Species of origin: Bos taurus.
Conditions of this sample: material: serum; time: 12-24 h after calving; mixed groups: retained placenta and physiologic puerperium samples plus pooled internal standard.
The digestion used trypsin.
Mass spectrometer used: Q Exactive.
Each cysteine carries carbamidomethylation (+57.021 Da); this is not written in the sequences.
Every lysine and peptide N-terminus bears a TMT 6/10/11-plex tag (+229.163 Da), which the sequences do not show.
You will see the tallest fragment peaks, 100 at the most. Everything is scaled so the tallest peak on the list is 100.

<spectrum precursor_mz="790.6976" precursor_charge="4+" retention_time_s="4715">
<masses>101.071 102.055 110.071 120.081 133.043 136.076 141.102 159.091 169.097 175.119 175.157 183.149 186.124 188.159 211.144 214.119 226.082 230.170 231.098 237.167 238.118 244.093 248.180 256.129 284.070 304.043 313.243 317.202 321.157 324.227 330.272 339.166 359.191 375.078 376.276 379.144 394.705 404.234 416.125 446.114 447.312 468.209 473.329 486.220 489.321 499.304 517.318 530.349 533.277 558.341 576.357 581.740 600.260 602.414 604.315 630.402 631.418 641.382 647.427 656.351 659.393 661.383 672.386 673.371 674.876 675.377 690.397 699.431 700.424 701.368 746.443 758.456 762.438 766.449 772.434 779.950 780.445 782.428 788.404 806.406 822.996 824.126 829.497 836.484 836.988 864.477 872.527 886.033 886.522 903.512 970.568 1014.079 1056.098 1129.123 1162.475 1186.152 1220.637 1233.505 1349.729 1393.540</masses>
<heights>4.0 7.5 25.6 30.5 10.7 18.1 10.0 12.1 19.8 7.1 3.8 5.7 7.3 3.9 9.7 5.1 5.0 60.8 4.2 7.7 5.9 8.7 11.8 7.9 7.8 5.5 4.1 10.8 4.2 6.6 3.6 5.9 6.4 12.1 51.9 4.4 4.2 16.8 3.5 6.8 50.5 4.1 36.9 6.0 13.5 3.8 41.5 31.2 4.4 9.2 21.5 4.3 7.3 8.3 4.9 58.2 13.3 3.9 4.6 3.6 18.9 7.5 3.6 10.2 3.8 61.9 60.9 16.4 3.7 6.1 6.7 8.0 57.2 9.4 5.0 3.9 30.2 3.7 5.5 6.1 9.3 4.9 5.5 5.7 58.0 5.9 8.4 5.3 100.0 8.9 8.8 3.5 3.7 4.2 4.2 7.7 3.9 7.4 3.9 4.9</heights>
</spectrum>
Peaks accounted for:
m/z 102.06: imm. E
m/z 141.10: internal-PA-CO
m/z 159.09: imm. W
m/z 169.10: internal-PA
m/z 183.15: internal-PL-CO
m/z 186.12: internal-NV-CO
m/z 211.14: internal-PL
m/z 214.12: internal-NV
m/z 226.08: internal-EN-H2O
m/z 230.17: intact tag
m/z 231.10: internal-TE
m/z 238.12: internal-PAS-H2O
m/z 244.09: internal-EN
m/z 256.13: internal-PAS
m/z 317.20: b1
m/z 324.23: internal-PLL
m/z 376.28: y1
m/z 404.23: b2
m/z 447.31: y2
m/z 486.22: internal-PASTE
m/z 533.28: b3
m/z 558.34: y3-H2O
m/z 576.36: y3
m/z 600.26: internal-PASTEN
m/z 604.32: b4
m/z 672.39: y4-H2O
m/z 673.37: y4-NH3
m/z 675.38: b8^2+
m/z 690.40: y4
m/z 746.44: internal-TTWK
m/z 772.43: y5-NH3
m/z 780.45: b10^2+
m/z 788.40: b6-H2O
m/z 806.41: b6
m/z 836.99: b11^2+
m/z 886.52: b12^2+
m/z 903.51: y6
m/z 970.57: b14^2+
m/z 1014.08: b15^2+
m/z 1056.10: b16-NH3^2+
m/z 1129.12: b17^2+
m/z 1186.15: b18^2+
m/z 1220.64: y9
Ranked matches:
1. SSEATTWKPLLVPASTENVNEAK | high, 99%
PTMs: only the fixed ones | Formula: C132[13C]12H234N31[15N]3O44 | Precursor mass error: +5.7 ppm | Share of listed intensity explained: 55% | Bonds covered: 17 of 22 | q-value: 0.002 | Protein: Inter-alpha-trypsin inhibitor heavy chain H4 (ITIH4, Q3T052) | Location: 317-339 | Precursor neutral mass: 3158.761 Da | Order not fixed by the main ion series: W7-K8, P9-L10, P13-A14, T16-E17